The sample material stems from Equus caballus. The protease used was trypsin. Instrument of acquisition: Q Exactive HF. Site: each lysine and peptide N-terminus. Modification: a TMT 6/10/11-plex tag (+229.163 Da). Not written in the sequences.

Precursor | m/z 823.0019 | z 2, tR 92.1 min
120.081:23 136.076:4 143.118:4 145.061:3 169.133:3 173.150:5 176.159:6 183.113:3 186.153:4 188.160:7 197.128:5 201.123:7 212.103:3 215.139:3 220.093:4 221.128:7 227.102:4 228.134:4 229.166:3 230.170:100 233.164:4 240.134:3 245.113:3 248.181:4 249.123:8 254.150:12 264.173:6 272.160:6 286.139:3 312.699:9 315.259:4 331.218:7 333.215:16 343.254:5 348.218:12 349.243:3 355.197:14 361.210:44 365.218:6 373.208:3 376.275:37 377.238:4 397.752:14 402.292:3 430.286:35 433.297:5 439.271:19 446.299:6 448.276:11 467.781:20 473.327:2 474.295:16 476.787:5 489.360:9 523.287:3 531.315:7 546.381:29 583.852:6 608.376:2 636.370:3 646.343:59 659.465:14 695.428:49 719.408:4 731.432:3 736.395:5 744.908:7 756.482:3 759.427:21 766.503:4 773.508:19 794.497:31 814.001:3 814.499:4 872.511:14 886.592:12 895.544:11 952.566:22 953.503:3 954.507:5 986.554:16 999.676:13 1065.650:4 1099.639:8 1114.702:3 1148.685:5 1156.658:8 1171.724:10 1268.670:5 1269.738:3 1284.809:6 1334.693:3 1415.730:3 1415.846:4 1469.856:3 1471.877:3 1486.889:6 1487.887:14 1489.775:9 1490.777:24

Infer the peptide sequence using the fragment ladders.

The precursor is at m/z 823.0019, its charge is 2+, and its neutral mass is 1643.989 Da.

y ladder from the C-terminus, baseline water + proton = 19.018:
y1 376.275: +357.257 = K(+229.16)
y2 489.360: +113.085 = L/I
y3 546.381: +57.021 = G
y4 659.465: +113.084 = L/I
y5 773.508: +114.043 = N
y6 886.592: +113.084 = L/I
y7 999.676: +113.084 = L/I
y8 1114.702: +115.026 = D
y9 1171.724: +57.022 = G
y10 1284.809: +113.085 = L/I
Gap between the last y ion and the whole peptide (MH+): 360.19 = M with the terminal +229.16

b series read N-terminus first; origin at a proton (1.007):
b1 361.210: +360.203 = M with the terminal +229.16
b2 474.295: +113.085 = L/I
b3 531.315: +57.020 = G
b4 646.343: +115.028 = D
b5 759.427: +113.084 = L/I
b6 872.511: +113.084 = L/I
b7 986.554: +114.043 = N
b8 1099.639: +113.085 = L/I
b9 1156.658: +57.019 = G
b10 1269.738: +113.080 = L/I
From the last b ion to the whole peptide (MH+ - H2O): 357.25 = K(+229.16)

Answer: the peptide is MIGDIINLGLK, with calculated mass 1644.005 Da. Telling L from I takes more than these masses.

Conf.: near certain
Peak annotations: {"376.275": "y1", "489.360": "y2", "546.381": "y3", "659.465": "y4", "773.508": "y5", "886.592": "y6", "999.676": "y7", "1114.702": "y8", "1171.724": "y9", "1284.809": "y10", "361.210": "b1", "474.295": "b2", "531.315": "b3", "646.343": "b4", "759.427": "b5", "872.511": "b6", "986.554": "b7", "1099.639": "b8", "1156.658": "b9", "1269.738": "b10", "756.482": "y5-17", "333.215": "a1", "446.299": "a2", "731.432": "a5", "814.001": "p-18(2+)", "814.499": "p-17(2+)", "286.139": "int. IGD", "230.170": "cleaved tag"}